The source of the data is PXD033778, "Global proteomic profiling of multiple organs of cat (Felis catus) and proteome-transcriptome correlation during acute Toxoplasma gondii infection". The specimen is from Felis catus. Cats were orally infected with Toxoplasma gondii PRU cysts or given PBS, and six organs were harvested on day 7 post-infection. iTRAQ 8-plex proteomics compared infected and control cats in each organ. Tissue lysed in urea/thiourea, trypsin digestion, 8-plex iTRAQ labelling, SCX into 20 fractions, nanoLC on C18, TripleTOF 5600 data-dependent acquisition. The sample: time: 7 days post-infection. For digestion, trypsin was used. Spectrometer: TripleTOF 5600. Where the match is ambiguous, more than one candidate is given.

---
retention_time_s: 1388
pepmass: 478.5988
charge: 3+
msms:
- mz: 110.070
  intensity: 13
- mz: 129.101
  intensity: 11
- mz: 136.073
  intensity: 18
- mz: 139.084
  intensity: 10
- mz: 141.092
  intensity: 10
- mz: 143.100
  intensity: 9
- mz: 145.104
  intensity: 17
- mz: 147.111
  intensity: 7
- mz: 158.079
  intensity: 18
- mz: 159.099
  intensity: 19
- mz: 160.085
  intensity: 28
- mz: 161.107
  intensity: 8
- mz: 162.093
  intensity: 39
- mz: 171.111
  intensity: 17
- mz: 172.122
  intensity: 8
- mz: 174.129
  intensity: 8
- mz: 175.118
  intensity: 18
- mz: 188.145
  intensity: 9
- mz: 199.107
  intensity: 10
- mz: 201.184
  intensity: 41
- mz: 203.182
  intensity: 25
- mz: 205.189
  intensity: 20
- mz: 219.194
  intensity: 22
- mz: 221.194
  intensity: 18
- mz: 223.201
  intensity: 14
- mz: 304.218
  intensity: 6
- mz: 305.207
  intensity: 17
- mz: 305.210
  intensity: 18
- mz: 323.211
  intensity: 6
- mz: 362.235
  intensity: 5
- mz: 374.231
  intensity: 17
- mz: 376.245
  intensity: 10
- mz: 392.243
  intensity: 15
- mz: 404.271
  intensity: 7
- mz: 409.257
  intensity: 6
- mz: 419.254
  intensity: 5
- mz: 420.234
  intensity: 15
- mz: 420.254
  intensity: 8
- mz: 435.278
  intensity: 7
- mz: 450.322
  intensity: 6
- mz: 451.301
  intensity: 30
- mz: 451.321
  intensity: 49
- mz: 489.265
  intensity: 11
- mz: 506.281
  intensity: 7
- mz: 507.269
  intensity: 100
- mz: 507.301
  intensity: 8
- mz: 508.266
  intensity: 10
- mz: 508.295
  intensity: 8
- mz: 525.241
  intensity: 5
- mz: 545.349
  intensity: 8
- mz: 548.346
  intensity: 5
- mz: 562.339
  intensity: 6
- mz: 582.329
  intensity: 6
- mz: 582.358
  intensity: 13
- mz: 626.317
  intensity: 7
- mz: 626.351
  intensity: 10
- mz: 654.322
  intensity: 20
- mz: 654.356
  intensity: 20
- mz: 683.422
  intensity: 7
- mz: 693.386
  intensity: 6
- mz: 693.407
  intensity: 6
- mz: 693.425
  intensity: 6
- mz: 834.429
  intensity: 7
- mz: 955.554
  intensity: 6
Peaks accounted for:
mz,ion
451.321,y1 +K[iTRAQ8plex]
582.358,y2 +M
392.243,b1 +[iTRAQ8plex]-S
507.269,b2 +D
489.265,b2-H2O
834.429,b5-H2O
626.351,a3
305.210,cleaved tag
Candidate sequences:
#1 [iTRAQ8plex]-SDFPTMK[iTRAQ8plex]: 0.98
Error: -7.0 ppm | Organism: Felis catus | Order taken from the database: F3-T5